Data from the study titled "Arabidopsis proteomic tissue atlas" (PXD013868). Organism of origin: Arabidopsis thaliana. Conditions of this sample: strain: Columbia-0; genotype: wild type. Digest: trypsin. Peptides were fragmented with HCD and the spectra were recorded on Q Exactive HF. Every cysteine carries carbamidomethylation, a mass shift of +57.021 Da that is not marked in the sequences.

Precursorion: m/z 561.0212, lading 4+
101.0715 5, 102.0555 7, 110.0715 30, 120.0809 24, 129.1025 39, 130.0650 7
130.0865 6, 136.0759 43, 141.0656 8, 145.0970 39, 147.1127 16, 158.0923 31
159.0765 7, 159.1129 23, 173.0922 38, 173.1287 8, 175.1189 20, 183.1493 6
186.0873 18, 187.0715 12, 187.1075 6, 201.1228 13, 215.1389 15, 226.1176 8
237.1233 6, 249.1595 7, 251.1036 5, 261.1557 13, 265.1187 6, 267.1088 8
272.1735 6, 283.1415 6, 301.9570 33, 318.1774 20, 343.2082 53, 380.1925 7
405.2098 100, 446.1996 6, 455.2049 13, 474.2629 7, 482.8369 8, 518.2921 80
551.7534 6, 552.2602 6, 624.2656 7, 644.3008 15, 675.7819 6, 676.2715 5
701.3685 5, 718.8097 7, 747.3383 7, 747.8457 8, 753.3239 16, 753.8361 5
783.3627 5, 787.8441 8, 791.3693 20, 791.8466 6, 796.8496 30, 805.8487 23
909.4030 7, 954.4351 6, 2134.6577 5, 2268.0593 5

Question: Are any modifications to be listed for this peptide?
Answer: The answer is no.

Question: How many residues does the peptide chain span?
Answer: Its length is 20 residues.

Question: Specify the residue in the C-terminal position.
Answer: The residue is lysine (K).

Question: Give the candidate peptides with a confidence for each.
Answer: IEHEDSEDDRPLSSILSGNK
Match confidence: secure, 99%
Next best: nothing close

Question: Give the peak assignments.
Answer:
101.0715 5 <n/a>, 102.0555 7 <immonium E>, 110.0715 30 <immonium H>, 120.0809 24 <n/a>, 129.1025 39 <y1-H2O>, 130.0650 7 <n/a>
130.0865 6 <y1-NH3>, 136.0759 43 <n/a>, 141.0656 8 <n/a>, 145.0970 39 <n/a>, 147.1127 16 <y1>, 158.0923 31 <n/a>
159.0765 7 <n/a>, 159.1129 23 <n/a>, 173.0922 38 <n/a>, 173.1287 8 <n/a>, 175.1189 20 <n/a>, 183.1493 6 <n/a>
186.0873 18 <n/a>, 187.0715 12 <n/a>, 187.1075 6 <n/a>, 201.1228 13 <n/a>, 215.1389 15 <a2>, 226.1176 8 <n/a>
237.1233 6 <n/a>, 249.1595 7 <n/a>, 251.1036 5 <n/a>, 261.1557 13 <y2>, 265.1187 6 <n/a>, 267.1088 8 <n/a>
272.1735 6 <n/a>, 283.1415 6 <n/a>, 301.9570 33 <n/a>, 318.1774 20 <y3>, 343.2082 53 <n/a>, 380.1925 7 <b3>
405.2098 100 <y4>, 446.1996 6 <n/a>, 455.2049 13 <n/a>, 474.2629 7 <n/a>, 482.8369 8 <n/a>, 518.2921 80 <y5>
551.7534 6 <n/a>, 552.2602 6 <n/a>, 624.2656 7 <b5>, 644.3008 15 <n/a>, 675.7819 6 <n/a>, 676.2715 5 <n/a>
701.3685 5 <y13(2+)>, 718.8097 7 <b12(2+)>, 747.3383 7 <n/a>, 747.8457 8 <n/a>, 753.3239 16 <b13-H2O(2+)>, 753.8361 5 <n/a>
783.3627 5 <n/a>, 787.8441 8 <n/a>, 791.3693 20 <n/a>, 791.8466 6 <n/a>, 796.8496 30 <b14-H2O(2+)>, 805.8487 23 <b14(2+)>
909.4030 7 <n/a>, 954.4351 6 <n/a>, 2134.6577 5 <n/a>, 2268.0593 5 <n/a>
Looks chimeric with: NADSLSHYFGEDPAR (3+, m/z 560.25): 175.1189 y1, 186.0873 b2, 343.2082 y3, 644.3008 y6, 791.3693 y7, 954.4351 y8